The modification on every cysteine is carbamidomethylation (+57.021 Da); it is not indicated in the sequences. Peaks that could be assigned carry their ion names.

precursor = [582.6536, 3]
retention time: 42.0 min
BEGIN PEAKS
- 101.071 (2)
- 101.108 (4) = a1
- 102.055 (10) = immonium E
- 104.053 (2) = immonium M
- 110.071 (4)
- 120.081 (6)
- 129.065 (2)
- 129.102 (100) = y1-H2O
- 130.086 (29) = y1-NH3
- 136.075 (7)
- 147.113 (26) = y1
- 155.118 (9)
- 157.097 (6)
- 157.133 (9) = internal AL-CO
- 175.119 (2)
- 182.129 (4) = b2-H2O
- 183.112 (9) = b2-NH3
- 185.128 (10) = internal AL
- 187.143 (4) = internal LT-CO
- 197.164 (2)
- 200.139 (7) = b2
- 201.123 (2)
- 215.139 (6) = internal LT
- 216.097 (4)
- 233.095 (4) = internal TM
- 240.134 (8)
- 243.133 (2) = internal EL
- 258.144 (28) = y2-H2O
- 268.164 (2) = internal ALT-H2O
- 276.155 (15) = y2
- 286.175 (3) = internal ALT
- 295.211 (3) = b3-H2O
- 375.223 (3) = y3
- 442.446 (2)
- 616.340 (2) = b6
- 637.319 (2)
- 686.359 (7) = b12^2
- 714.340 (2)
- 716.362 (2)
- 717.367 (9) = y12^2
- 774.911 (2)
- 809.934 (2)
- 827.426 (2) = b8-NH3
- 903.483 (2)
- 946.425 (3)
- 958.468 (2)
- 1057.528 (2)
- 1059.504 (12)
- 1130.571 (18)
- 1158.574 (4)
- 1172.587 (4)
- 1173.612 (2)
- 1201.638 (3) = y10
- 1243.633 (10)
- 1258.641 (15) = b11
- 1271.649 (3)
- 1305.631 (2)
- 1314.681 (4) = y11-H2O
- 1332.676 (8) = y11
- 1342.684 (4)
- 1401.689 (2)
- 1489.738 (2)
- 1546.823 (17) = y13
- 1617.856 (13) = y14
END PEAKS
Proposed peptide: KALTMALDREELVEK
Certainty: very strong
PTMs: none; Theoretical neutral mass: 1744.9393 Da; Precursor error: -0.2 ppm; Bond coverage: 10 of 14; Protein: Solute-binding protein family 5 domain-containing protein (HMPREF9195_01266, A0AA87NS15); Location: 313-327; Order taken from the database: L7-E11

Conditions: Conditions of this sample: material: cell pellet. The sample was digested using trypsin. Mass spectrometer: Q Exactive.